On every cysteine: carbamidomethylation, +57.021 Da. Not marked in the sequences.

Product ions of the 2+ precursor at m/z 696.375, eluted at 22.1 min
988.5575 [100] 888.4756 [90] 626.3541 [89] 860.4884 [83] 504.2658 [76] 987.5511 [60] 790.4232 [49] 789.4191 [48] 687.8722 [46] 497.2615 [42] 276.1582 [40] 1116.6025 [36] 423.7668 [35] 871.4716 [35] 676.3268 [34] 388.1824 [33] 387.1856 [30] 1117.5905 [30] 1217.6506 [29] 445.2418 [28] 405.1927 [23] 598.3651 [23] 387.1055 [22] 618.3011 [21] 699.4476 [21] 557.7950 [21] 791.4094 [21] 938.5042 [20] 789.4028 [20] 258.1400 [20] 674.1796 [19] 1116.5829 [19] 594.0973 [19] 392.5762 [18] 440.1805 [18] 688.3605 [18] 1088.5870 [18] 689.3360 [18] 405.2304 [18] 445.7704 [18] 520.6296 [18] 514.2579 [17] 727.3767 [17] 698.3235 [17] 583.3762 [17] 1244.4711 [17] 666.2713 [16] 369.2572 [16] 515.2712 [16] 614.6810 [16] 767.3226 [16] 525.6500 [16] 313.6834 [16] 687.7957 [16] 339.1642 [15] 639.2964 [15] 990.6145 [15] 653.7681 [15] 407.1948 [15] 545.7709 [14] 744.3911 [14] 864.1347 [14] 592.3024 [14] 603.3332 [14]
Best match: RLENLYVVEEK
How sure: 99%
Modifications: none
Chemical formula: C62H102N16O20
Explained intensity: 47%
Cleavages seen: 6 of 10
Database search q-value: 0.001
Precursor neutral mass: 1390.735 Da
Order taken from the database: R1-E3, N4-L5, E10-K11
Fragment ions: 888.4756 b7, 626.3541 b5, 860.4884 a7, 504.2658 y4, 987.5511 b8, 790.4232 b6 isotope, 789.4191 b6, 687.8722 precursor-NH3^2+, 497.2615 y8^2+, 276.1582 y2, 1116.6025 b9, 871.4716 b7-NH3, 387.1856 y3-H2O, 1217.6506 y10-H2O, 405.1927 y3, 598.3651 a5, 258.1400 y2-H2O, 313.6834 b5^2+, 603.3332 y5

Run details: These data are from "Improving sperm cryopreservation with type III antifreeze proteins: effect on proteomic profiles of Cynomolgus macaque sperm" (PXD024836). Proteolytic enzyme: trypsin. Instrument = timsTOF Pro.